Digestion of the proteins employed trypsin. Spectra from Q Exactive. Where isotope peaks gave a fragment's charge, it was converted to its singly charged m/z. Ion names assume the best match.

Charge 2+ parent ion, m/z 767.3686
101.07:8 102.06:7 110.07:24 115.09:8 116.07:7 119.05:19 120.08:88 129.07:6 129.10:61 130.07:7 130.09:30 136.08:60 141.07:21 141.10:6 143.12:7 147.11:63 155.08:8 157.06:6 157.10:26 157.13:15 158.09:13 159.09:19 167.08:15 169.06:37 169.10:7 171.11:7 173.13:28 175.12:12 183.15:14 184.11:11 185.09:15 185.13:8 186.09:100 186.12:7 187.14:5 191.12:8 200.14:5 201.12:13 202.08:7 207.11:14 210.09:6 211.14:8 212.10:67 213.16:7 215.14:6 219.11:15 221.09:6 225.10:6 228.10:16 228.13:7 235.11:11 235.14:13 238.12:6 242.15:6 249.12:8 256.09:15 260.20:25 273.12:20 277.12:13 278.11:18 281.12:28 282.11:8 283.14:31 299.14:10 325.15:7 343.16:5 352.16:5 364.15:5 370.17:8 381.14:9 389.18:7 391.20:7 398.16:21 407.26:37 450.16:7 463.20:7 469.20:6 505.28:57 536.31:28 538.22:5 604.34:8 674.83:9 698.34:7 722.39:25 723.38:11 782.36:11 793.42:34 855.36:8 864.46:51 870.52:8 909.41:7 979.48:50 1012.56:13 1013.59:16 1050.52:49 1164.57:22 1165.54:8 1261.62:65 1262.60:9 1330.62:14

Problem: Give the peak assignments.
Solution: y1 +K (147.11) | y2 +L (260.20) | y3 +F (407.26) | y4 +E (536.31) | y5 +W (722.39) | y6 +A (793.42) | y7 +A (864.46) | y8 +D (979.48) | y9 +A (1050.52) | y10 +N (1164.57) | y11 +P (1261.62) | y12^2 +S (674.83) | b2 +AN (186.09) | b3 +S (273.12) | b4 +P (370.17) | y1-H2O (129.10) | y1-NH3 (130.09) | b2-NH3 (169.06) | b3-NH3 (256.09) | b4-H2O (352.16) | b6-NH3 (538.22) | a2 (158.09) | int SP-CO (157.10) | int SP-H2O (167.08) | int PN-CO (184.11) | int SP (185.09) | int NS (202.08) | int PN (212.10) | int EF-CO (249.12) | int EF (277.12) | int NSP-H2O (281.12) | int PNA (283.14) | int NSP (299.14) | int PNAD (398.16) | int WEF (463.20) | int PNADA (469.20) | imm. E (102.06) | imm. F (120.08) | imm. W (159.09)

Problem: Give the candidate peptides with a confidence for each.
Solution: ANSPNADAAWEFLK
Confidence in the match: 0.99
Could also be: none